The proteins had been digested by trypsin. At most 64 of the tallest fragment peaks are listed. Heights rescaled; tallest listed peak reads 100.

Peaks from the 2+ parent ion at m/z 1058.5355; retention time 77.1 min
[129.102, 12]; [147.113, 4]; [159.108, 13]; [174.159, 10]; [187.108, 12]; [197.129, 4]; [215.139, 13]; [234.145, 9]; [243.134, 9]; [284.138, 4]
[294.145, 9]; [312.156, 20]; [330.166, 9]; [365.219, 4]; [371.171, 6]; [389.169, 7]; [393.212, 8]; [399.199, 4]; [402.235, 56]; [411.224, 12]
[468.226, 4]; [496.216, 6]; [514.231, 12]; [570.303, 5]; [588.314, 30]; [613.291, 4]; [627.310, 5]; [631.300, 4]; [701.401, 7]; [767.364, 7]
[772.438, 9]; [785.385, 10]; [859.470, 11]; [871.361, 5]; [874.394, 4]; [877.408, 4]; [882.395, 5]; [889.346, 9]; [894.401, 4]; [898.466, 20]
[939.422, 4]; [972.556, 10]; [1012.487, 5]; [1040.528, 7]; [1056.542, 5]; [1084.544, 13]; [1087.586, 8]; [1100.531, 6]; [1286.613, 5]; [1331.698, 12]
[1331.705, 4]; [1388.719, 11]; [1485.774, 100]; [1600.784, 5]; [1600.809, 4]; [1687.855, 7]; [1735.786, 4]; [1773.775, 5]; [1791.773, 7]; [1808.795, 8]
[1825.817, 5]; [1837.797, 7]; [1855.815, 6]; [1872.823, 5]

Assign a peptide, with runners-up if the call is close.
EISVSDPGPFDLSAIWPASK (firm, 99%)

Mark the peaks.
129.102 = y1-H2O+, 147.113 = y1+, 187.108 = int(SV), 215.139 = a2+, 234.145 = y2+, 243.134 = b2+, 284.138 = int(WP), 312.156 = b3-H2O+, 330.166 = b3+, 389.169 = int(SVSD), 402.235 = y4+, 411.224 = b4-H2O+, 514.231 = int(PGPFD), 570.303 = y5-H2O+, 588.314 = y5+, 613.291 = b6-H2O+, 631.300 = b6+, 701.401 = y6+, 767.364 = b8-H2O+, 772.438 = y7+, 859.470 = y8+, 972.556 = y9+, 1087.586 = y10+, 1331.698 = y12+, 1388.719 = y13+, 1485.774 = y14+, 1600.809 = y15+, 1687.855 = y16+

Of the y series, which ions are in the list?
y1, y2, y4, y5, y6, y7, y8, y9, y10, y12, y13, y14, y15 and y16.

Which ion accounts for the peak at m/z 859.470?
The peak at m/z 859.470 comes from y8+, that is, the last 8 residues (SAIWPASK), charge 1+.